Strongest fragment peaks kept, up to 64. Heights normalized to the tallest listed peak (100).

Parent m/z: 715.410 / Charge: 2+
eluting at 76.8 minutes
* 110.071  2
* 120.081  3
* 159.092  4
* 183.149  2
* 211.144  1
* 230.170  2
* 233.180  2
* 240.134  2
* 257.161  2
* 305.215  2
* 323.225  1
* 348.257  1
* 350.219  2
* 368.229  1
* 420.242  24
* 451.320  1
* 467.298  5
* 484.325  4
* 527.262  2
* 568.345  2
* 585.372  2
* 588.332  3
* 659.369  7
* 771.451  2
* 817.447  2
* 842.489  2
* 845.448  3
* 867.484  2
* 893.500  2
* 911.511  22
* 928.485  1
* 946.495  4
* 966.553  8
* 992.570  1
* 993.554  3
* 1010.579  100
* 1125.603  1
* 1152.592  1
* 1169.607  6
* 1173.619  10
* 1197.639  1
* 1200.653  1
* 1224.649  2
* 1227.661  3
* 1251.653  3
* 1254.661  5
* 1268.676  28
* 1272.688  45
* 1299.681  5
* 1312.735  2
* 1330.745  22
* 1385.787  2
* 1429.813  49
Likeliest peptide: (+304.21)-DPAAWTPLRV, probability 99%
Mods: a TMTpro tag on the N-terminus
Formula: C60[13C]7H105N15[15N]2O17
Calculated monoisotopic mass: 1428.8050 Da
Intensity explained: 55%
Bond coverage: 6 of 9
From protein: Hyaluronan and proteoglycan link protein 4 (Hapln4, A0ABK0LGA2)
Location: 500-509
Precursor neutral mass: 1428.805 Da
Ion assignments: immonium W = 159.09, internal PL-CO = 183.15, internal PL = 211.14, internal PAA = 240.13, y2-NH3 = 257.16, cleaved tag = 305.22, b1 = 420.24, y4-NH3 = 467.30, y4 = 484.33, internal PAAWT = 527.26, y5-NH3 = 568.35, y5 = 585.37, b3 = 588.33, b4 = 659.37, y6 = 771.45, y7 = 842.49, b5 = 845.45, b6-H2O = 928.49, b6 = 946.50, y9-H2O = 992.57, y9-NH3 = 993.55, y9 = 1010.58, b9 = 1312.74, p = 1429.81

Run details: Taxonomy: Rattus norvegicus. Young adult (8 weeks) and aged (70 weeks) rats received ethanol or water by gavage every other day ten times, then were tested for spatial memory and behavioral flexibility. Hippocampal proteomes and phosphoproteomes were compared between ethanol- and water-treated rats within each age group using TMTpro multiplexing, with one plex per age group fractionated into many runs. Experimental condition: material: hippocampus; time: aged (70 weeks old at start); tmt mix: ethanol gavage and water gavage rats; fraction: 7. Proteins were cut into peptides with trypsin. Spectra from Q Exactive HF.